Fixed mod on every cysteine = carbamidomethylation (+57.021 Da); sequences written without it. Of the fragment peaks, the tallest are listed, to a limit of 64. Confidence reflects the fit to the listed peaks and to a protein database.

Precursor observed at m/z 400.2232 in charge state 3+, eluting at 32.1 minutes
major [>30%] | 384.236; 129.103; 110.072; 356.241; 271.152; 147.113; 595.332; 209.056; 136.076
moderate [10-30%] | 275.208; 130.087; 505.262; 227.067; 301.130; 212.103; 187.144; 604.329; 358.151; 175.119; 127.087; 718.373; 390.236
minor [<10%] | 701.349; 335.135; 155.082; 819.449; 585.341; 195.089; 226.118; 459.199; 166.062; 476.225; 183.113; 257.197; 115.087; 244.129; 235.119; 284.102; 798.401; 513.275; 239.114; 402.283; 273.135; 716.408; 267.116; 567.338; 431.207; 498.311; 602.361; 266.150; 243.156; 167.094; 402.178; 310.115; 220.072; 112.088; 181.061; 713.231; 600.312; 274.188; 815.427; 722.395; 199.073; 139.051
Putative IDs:
* RNIPNVDDKK (very strong)
Mods: none | Chemical formula: C50H87N17O17 | Theoretical neutral mass: 1197.6466 Da
Peaks accounted for: y1 at 147.113, y2 at 275.208, y3 at 390.236, y4 at 505.262, y5 at 604.329, y6 at 718.373, y7 at 815.427, b2 at 271.152, b3 at 384.236, b5 at 595.332, y1-H2O at 129.103, y1-NH3 at 130.087, y2-H2O at 257.197, y4-H2O++ at 244.129, y6-NH3 at 701.349, y7-NH3 at 798.401, a2 at 243.156, a3 at 356.241, a5 at 567.338, internal PN at 212.103, R-NH3 immonium at 112.088

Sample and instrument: In terms of species, the sample is from Homo sapiens. Experimental condition: strain: HEK293T; material: cells; method: Q Exactive, data-dependent MS/MS. The sample was digested using trypsin. Fragmentation was done with HCD.